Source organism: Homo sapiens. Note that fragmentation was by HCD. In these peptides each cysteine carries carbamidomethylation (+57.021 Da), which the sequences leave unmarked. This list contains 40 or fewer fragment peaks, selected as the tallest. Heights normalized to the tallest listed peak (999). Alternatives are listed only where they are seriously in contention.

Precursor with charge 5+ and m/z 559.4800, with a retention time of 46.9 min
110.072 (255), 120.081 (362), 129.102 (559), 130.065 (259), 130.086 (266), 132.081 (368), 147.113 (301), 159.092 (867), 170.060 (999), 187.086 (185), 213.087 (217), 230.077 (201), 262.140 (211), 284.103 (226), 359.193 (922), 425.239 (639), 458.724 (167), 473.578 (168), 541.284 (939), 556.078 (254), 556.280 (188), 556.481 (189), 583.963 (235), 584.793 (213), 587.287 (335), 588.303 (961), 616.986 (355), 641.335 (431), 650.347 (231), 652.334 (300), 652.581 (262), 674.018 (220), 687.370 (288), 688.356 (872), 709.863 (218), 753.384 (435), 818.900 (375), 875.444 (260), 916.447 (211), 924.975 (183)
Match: CLDNGAKSVVLMSHLGRPDGVPMPDK [strong, 90%]
Mods: only the fixed ones
Molecular formula: C118H197N35O37S3
Monoisotopic mass: 2792.3772 Da
Precursor error: -4.8 ppm
Matched intensity: 41%
Cleavages seen: 12 of 25
Protein: Phosphoglycerate kinase 1 (PGK1, P00558)
Taxon: Homo sapiens
Precursor neutral mass: 2792.364 Da
What each peak is: 147.113 is y(1)+, 262.140 is y(2)+, 359.193 is y(3)+, 587.287 is y(5)+, 556.280 is y(10)++, 584.793 is y(11)++, 641.335 is y(12)++, 709.863 is y(13)++, 473.578 is y(13)+++, 753.384 is y(14)++, 818.900 is y(15)++, 875.444 is y(16)++, 583.963 is y(16)+++, 924.975 is y(17)++, 616.986 is y(17)+++, 129.102 is y(1)-H2O+, 130.086 is y(1)-NH3+, 556.078 is p-NH3^5, 110.072 is Imm-H